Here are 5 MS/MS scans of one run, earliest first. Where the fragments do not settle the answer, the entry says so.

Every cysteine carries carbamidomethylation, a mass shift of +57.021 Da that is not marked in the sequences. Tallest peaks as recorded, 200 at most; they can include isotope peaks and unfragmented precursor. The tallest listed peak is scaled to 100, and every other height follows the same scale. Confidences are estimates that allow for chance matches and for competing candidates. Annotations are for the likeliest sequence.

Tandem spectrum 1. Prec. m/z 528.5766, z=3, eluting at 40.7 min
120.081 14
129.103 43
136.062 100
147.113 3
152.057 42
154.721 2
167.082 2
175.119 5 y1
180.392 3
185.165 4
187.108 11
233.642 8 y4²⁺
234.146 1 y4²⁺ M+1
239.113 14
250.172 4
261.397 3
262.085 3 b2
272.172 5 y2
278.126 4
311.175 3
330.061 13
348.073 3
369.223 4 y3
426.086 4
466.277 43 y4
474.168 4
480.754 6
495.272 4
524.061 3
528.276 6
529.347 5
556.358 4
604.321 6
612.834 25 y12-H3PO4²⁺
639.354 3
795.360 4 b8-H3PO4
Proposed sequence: TCGPRPGS[+79.9663]PQPPPR
Chance of being right: 90%
Modifications: phosphorylation on S8
Calculated mass: 1582.7076 Da
Matched intensity: 24%

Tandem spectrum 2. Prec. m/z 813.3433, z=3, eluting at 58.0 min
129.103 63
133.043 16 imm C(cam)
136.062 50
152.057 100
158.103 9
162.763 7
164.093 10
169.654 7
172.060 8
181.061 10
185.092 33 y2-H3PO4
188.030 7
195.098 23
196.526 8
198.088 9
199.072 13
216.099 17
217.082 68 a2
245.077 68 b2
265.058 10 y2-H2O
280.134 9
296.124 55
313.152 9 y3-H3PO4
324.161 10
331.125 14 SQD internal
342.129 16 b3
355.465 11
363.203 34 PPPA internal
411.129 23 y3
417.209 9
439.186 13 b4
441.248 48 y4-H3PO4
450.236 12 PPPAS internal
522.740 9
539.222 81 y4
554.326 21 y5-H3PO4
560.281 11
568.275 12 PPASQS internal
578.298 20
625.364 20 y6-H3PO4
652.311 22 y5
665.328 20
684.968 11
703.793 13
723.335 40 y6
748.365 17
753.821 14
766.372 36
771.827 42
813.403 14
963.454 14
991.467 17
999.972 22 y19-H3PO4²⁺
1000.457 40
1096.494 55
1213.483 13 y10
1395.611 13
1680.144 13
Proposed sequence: DEPPPASQSTSQDCSQALKQS[+79.9663]P
Chance of being right: 90%
Modifications: phosphorylation on S21
Calculated mass: 2437.0105 Da
Matched intensity: 43%

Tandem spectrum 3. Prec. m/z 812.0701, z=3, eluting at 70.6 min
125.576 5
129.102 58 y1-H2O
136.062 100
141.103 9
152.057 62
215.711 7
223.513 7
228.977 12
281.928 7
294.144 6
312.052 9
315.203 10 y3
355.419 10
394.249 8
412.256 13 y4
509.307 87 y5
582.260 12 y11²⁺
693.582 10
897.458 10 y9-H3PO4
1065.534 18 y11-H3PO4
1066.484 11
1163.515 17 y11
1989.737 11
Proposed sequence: LKSPVLSNTTTEPASTMS[+79.9663]PPPAK
Chance of being right: 65%
Alternative assignments: LKSPVLSNTTTEPAS[+79.9663]TMSPPPAK (confidence 10%); LKSPVLSNTTTEPAST[+79.9663]MSPPPAK (confidence 10%)

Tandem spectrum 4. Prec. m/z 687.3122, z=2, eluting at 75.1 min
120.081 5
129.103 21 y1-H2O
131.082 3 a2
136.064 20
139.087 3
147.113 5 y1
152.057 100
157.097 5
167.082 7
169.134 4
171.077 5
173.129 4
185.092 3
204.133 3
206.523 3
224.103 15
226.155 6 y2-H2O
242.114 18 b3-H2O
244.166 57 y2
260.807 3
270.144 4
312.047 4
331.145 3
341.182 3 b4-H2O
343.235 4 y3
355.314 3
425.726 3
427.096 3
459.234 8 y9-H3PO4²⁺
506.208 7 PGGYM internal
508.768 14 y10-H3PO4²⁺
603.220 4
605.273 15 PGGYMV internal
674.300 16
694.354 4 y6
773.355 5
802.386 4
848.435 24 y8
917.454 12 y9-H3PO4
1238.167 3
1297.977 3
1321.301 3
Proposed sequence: ASTVS[+79.9663]PGGYMVPK
Chance of being right: 99%
Modifications: phosphorylation on S5
Calculated mass: 1372.6098 Da
Matched intensity: 46%

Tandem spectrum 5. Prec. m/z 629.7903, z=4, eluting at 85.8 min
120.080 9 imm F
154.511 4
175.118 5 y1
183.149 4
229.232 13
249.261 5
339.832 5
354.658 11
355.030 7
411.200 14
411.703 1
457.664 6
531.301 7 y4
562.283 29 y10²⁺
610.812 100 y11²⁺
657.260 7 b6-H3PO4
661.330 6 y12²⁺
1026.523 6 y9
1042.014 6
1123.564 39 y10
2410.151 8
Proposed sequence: FHDTSS[+79.9663]PLMVTPPSAEAHWAVR
Chance of being right: 65%
Alternative assignments: FHDTS[+79.9663]SPLMVTPPSAEAHWAVR (confidence 15%); FHDT[+79.9663]SSPLMVTPPSAEAHWAVR (confidence 5%)

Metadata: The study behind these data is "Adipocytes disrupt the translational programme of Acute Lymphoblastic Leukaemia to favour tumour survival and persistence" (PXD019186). organism=Homo sapiens. The study asks how bone marrow adipocytes change the signalling of acute lymphoblastic leukaemia cells. Nalm-6 cells were co-cultured with 3T3-L1 adipocytes or pre-adipocytes for 24 or 72 h, then profiled by label-free phosphoproteomics. There were two biological replicates per condition, each injected twice. Sample conditions: strain: Nalm-6; material: leukaemia cells isolated from co-culture; health: acute lymphoblastic leukaemia; medium: RPMI 1640 with 10% FBS; extract: phosphopeptides (TiO2 enrichment). Enzymatic digestion was performed using trypsin. What were the spectra measured on? Q Exactive.